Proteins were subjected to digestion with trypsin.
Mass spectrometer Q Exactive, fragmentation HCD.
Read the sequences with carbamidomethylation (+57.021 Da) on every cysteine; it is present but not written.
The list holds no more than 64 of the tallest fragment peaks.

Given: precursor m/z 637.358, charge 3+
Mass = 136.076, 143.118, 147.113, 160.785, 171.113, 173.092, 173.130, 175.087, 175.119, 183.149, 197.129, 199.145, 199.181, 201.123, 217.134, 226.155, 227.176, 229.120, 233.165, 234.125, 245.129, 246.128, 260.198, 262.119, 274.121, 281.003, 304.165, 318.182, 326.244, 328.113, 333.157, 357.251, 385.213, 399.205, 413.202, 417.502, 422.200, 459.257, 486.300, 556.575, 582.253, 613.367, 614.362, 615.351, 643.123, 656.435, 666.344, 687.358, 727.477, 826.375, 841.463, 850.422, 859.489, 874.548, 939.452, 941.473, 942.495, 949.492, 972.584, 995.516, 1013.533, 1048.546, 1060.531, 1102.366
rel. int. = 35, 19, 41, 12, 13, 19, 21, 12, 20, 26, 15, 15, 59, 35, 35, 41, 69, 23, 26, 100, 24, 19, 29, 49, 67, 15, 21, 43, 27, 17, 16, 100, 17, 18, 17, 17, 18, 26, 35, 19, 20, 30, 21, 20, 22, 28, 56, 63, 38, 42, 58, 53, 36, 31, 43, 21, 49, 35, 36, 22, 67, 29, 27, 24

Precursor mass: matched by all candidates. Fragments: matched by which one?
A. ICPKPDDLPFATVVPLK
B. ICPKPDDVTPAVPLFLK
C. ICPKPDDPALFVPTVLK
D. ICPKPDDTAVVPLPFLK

Best fit: A
Match counts for b and y ions: 10 for A, 4 for B, 5 for C and 4 for D.

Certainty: almost certain
Marked peaks: 147.113 (y1), 260.198 (y2), 357.251 (y3), 656.435 (y6), 727.477 (y7), 874.548 (y8), 486.300 (y9^2), 274.121 (b2), 826.375 (b7), 939.452 (b8), 246.128 (a2), 328.113 (internal PDD), 615.351 (internal PFATVV), 666.344 (internal PKPDDL)